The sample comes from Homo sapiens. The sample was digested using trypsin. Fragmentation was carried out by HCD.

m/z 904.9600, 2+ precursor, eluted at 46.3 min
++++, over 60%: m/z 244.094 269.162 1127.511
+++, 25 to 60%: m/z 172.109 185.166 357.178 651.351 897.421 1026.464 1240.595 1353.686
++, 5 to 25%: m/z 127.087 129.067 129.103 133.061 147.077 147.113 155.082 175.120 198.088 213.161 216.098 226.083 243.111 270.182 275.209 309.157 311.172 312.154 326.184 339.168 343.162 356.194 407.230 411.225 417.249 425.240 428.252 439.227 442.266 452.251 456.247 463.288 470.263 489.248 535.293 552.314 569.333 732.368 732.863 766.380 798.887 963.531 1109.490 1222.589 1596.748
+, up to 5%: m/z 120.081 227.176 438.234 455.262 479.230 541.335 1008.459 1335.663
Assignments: 147.113 [y1], 275.209 [y2], 463.288 [y4], 651.351 [y6], 766.380 [y7], 897.421 [y8], 1026.464 [y9], 1127.511 [y10], 1240.595 [y11], 1353.686 [y12], 798.887 [y14(2+)], 213.161 [b2], 456.247 [b4], 569.333 [b5], 129.103 [y1-H2O], 1008.459 [y9-H2O], 1109.490 [y10-H2O], 1222.589 [y11-H2O], 1335.663 [y12-H2O], 732.368 [y13-H2O(2+)], 732.863 [y13-NH3(2+)], 438.234 [b4-H2O], 185.166 [a2], 428.252 [a4], 541.335 [a5], 216.098 [internal N[Deamidated]Q-CO], 227.176 [internal IL], 244.094 [internal N[Deamidated]Q], 357.178 [internal IN[Deamidated]Q], 470.263 [internal IN[Deamidated]QI]
Sequence: VIN[Deamidated]QILTEMDGMSTKK 60% or VINQ[Deamidated]ILTEMDGMSTKK 40%
These differ only in where the modification sits.
From protein: Transitional endoplasmic reticulum ATPase (VCP, P55072)
Protein positions: 600-615